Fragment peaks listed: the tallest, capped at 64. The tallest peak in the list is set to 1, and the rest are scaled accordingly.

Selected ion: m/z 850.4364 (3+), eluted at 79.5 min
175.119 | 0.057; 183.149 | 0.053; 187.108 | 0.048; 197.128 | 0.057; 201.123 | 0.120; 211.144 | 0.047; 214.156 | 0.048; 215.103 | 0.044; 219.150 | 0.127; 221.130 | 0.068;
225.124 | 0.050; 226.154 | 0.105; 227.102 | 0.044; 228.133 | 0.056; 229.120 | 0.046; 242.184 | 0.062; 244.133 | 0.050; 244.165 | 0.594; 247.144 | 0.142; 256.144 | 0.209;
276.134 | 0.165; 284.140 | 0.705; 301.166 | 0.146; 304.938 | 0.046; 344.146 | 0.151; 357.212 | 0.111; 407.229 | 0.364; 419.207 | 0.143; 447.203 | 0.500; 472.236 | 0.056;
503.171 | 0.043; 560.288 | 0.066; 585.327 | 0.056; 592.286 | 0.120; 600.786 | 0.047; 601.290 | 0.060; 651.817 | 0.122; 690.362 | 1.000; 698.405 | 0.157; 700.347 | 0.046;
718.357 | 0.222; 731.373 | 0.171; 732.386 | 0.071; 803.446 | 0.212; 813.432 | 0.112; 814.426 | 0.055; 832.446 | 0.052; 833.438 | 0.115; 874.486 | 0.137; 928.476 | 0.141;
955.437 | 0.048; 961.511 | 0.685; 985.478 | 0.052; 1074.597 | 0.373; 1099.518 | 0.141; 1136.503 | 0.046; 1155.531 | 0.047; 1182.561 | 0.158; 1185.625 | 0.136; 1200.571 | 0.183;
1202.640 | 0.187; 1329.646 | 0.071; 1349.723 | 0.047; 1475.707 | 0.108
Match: LKDVELDDGNTFQISALPWYPK 99%
PTMs: none; Theoretical neutral mass: 2548.2850 Da; Matched intensity: 78%; Cleavages seen: 17 of 21; Organism: Dreissena polymorpha; Precursor neutral mass: 2548.287 Da; Residues the ladder does not order: L1-K2, V4-E5, P18-W19, P21-K22
Marked peaks: internal-LP-CO at 183.149 | internal-DV-CO at 187.108 | internal-IS at 201.123 | internal-LP at 211.144 | internal-DV at 215.103 | y(2)-H2O at 226.154 | b(2) at 242.184 | y(2) at 244.165 | internal-PW-CO at 256.144 | internal-FQ at 276.134 | internal-PW at 284.140 | internal-DVE at 344.146 | b(3) at 357.212 | y(3) at 407.229 | internal-PWY at 447.203 | internal-KDVE at 472.236 | internal-LPWY at 560.288 | b(5) at 585.327 | b(11)-NH3 2+ at 592.286 | b(11) 2+ at 600.786 | b(11) 2+ iso1 at 601.290 | y(5) at 690.362 | b(6) at 698.405 | y(6) at 803.446 | b(7) at 813.432 | y(7) at 874.486 | b(8) at 928.476 | y(8) at 961.511 | b(9) at 985.478 | y(9) at 1074.597 | b(10) at 1099.518 | b(11)-H2O at 1182.561 | y(10)-NH3 at 1185.625 | b(11) at 1200.571 | y(10) at 1202.640 | b(12)-H2O at 1329.646 | y(11) at 1349.723 | b(13) at 1475.707

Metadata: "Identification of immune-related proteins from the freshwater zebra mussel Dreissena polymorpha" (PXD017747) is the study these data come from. Sample source (organism): Dreissena polymorpha. The study looks for immune proteins of the zebra mussel Dreissena polymorpha by exposing pooled hemolymph ex vivo for 4 h to the protozoan Cryptosporidium parvum or to RNA poly I:C (a virus mimic), against unexposed controls. Hemocytes and plasma were analysed separately by label-free shotgun proteomics, with five replicates per condition and compartment. Enzyme used for proteolysis: trypsin. Instrument of acquisition: Q Exactive HF.